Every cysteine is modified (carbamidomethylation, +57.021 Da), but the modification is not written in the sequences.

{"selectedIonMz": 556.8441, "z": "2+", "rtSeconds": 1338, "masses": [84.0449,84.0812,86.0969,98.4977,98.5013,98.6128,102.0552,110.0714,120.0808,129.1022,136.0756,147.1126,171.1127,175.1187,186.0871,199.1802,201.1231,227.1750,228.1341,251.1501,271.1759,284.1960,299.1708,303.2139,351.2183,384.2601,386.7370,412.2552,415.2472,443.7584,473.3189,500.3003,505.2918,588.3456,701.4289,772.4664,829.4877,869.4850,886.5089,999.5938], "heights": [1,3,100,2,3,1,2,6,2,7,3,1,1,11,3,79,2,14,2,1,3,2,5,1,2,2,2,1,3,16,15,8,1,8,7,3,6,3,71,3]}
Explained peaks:
imm K-NH3 84.0812
imm L/I 86.0969
internal-IG 171.1127
y1 175.1187
internal-GGA 186.0871
a2 199.1802
b2 227.1750
internal-IGG 228.1341
b3 284.1960
internal-IGGA 299.1708
y2 303.2139
y6++ 351.2183
a5 384.2601
y7++ 386.7370
b5 412.2552
y8++ 415.2472
y9++ 443.7584
y4 473.3189
y10++ 500.3003
y5 588.3456
y6 701.4289
y7 772.4664
y8 829.4877
y9-NH3 869.4850
y9 886.5089
y10 999.5938
Hits:
1. LIGGALDGLKR, probability 0.99
Mods: none | Elemental formula: C49H89N15O14 | Theoretical neutral mass: 1111.6713 Da | Mass error: +2.1 ppm | Matched intensity: 91% | Bonds covered: 9 of 10 | From protein: 6,7-dimethyl-8-ribityllumazine synthase (ribH, C7GB09) | Position in protein: 31-41 | Observed mass: 1111.674 Da | Order not fixed by the main ion series: G8-L9

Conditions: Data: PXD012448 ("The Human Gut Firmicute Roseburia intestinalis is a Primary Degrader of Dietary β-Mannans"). The material is from Roseburia intestinalis L1-82. Proteins were digested with trypsin. Spectra from Q Exactive, fragmentation method HCD.